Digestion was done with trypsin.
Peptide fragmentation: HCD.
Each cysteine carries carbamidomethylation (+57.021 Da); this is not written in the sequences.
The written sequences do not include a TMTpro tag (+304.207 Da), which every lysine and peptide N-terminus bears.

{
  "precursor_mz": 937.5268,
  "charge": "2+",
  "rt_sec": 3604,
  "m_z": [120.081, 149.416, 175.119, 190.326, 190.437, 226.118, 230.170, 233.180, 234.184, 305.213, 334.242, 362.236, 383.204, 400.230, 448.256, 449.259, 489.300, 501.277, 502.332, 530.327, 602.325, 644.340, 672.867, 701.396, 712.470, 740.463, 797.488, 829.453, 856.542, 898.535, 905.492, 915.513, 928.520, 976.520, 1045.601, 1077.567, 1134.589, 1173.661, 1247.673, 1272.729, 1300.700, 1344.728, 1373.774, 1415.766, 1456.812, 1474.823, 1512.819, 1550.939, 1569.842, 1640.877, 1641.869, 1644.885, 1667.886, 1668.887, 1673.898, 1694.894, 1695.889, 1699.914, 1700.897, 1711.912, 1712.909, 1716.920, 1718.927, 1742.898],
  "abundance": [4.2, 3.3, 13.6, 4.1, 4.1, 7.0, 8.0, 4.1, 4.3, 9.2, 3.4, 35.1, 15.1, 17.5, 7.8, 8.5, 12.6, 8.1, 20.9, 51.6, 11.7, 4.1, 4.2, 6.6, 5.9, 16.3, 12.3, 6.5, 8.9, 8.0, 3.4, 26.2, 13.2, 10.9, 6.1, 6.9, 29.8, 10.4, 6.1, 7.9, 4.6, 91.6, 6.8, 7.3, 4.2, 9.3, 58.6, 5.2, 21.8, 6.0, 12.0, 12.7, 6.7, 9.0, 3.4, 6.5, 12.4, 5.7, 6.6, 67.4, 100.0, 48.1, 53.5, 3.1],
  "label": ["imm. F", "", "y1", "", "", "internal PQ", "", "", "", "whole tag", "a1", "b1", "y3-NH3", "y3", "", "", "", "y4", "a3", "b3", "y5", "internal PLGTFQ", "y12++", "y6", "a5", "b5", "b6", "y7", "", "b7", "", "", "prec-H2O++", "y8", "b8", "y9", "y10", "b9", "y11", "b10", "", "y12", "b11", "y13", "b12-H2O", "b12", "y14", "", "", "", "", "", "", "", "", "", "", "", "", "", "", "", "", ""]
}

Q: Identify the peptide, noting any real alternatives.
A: GPAPLGTFQVTTPQR
Estimated confidence: 99%
Alternative assignments: none in contention

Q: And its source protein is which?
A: Delta(14)-sterol reductase LBR (Lbr, Q3U9G9), residues 201 to 215.